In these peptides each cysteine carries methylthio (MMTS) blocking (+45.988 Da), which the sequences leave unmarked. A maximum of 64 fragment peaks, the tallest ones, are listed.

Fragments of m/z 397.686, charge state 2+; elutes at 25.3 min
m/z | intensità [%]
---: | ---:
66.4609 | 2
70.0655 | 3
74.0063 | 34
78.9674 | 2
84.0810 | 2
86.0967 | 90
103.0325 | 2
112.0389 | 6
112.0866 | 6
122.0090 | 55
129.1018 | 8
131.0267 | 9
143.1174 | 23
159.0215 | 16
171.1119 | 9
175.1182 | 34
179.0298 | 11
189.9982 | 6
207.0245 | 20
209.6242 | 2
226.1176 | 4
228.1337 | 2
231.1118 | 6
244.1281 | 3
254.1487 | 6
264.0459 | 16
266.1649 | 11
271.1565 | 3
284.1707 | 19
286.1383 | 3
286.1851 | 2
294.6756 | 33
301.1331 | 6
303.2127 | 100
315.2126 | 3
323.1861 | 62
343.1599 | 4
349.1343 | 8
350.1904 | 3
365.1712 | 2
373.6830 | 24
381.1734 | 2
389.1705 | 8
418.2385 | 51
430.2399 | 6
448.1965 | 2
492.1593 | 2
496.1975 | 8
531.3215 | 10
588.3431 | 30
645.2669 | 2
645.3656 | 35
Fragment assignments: [(303.2127, "y2"), (86.0967, "immonium L/I"), (323.1861, "y6^2"), (122.0090, "a1"), (418.2385, "y3"), (645.3656, "y6"), (175.1182, "y1"), (294.6756, "y5^2"), (588.3431, "y5"), (143.1174, "internal GI-CO"), (207.0245, "b2"), (264.0459, "b3"), (179.0298, "a2"), (266.1649, "y4^2"), (531.3215, "y4"), (171.1119, "internal GI"), (389.1705, "p-NH3^2"), (112.0866, "immonium R-NH3"), (343.1599, "internal GGID"), (244.1281, "internal DK"), (286.1383, "internal GID"), (84.0810, "immonium K-NH3"), (228.1337, "internal GGI"), (492.1593, "b5"), (286.1851, "y2-NH3")]
Peptide call: CGGIDKR
Estimated confidence: confident, 99%
Chemical formula: C30H55N11O10S2; Calculated mass: 793.3575 Da; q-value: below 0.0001; Protein match: Elongation factor 1-alpha (TEF1, P02994); Protein positions: 31-37; Protein's organism: Saccharomyces cerevisiae; Observed mass: 793.357 Da; Order not fixed by the main ion series: none

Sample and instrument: The sample was sourced from Saccharomyces cerevisiae. The sample: material: whole cell lysate, affinity pulldown eluate; medium: YPD; time: mid-exponential phase. The digestion used trypsin. Spectra from Q Exactive.